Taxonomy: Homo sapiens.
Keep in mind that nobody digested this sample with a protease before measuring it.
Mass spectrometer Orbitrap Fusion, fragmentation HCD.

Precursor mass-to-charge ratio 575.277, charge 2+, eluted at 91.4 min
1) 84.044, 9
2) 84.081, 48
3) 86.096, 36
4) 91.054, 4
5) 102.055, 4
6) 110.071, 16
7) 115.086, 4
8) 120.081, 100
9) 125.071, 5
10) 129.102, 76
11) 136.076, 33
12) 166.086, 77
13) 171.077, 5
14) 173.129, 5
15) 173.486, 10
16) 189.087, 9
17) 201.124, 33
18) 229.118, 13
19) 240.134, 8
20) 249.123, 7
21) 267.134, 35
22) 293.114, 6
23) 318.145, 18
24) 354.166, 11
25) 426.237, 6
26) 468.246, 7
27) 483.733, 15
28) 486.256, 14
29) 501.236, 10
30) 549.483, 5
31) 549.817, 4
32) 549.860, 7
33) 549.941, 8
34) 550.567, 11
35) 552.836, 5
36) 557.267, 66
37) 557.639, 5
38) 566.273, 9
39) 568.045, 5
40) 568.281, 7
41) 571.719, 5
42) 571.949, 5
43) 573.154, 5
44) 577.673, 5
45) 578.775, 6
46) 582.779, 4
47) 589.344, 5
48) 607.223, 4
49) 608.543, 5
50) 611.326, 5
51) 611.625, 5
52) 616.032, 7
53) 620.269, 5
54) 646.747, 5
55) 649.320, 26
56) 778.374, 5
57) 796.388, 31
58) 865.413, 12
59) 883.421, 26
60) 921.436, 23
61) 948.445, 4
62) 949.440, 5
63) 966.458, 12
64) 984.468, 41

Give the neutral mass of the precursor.
1148.539 Da, obtained as 2 × (m/z − 1.00728).

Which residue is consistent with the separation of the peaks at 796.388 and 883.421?
Gap of 87.033 observed, consistent with residue mass 87.032 for serine (S).

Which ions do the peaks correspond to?
166.086: y1 +F, 267.134: y2 +T, 354.166: y3 +S, 501.236: y4 +F, 921.436: y7 +KEY, 229.118: b2 +DL, 486.256: b4 +KE, 649.320: b5 +Y, 796.388: b6 +F, 883.421: b7 +S, 984.468: b8 +T, 249.123: y2-H2O, 468.246: b4-H2O, 778.374: b6-H2O, 865.413: b7-H2O, 966.458: b8-H2O, 483.733: b8-H2O++, 201.124: a2, 566.273: precursor-H2O++, 171.077: int(ST-H2O), 189.087: int(ST), 293.114: int(EY), 568.281: int(KEYF), 84.044: E-H2O immonium, 84.081: K-NH3 immonium, 86.096: L/I immonium, 102.055: E immonium, 120.081: F immonium, 136.076: Y immonium

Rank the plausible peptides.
{"DLKEYFSTF": "confident"}

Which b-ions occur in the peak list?
b2, b4, b5, b6, b7 and b8.

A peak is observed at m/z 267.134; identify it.
m/z 267.134 is y2: the last 2 residues (TF), charge 1+.

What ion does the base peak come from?
mz=120.081; ion=F immonium; description=the immonium ion of phenylalanine